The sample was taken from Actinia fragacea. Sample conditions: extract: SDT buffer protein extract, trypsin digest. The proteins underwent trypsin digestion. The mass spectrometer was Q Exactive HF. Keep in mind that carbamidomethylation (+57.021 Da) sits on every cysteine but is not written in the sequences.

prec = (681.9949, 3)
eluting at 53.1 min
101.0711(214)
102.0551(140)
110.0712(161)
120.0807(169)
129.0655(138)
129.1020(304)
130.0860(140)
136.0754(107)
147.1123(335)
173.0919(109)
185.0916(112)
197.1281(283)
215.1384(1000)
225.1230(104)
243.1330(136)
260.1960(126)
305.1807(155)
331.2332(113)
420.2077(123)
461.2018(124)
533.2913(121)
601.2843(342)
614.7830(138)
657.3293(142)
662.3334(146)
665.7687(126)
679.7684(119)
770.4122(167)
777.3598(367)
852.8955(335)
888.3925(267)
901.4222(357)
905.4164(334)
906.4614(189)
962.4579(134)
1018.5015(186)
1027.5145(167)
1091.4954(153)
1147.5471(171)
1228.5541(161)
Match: EIPSEFLHEDDQCIAIK, near certain
Calculated mass: 2042.9619 Da
Precursor error: +0.5 ppm
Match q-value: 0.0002
Source protein: Histidine triad nucleotide-binding protein 1-like (LOC116301312, A0A6P8IH83)
Residues whose order the peaks leave open: E1-I2, S4-L7, D10-I14
Peak annotations:
101.0711: Q immonium
102.0551: a1
110.0712: H immonium
120.0807: F immonium
129.1020: y1-H2O
130.0860: y1-NH3
147.1123: y1
185.0916: internal PS
215.1384: a2
225.1230: b2-H2O
243.1330: b2
260.1960: y2
331.2332: y3
461.2018: internal PSEF
601.2843: y15+++
614.7830: y10++
852.8955: y14++
901.4222: y15++
962.4579: y8
1091.4954: y9
1228.5541: y10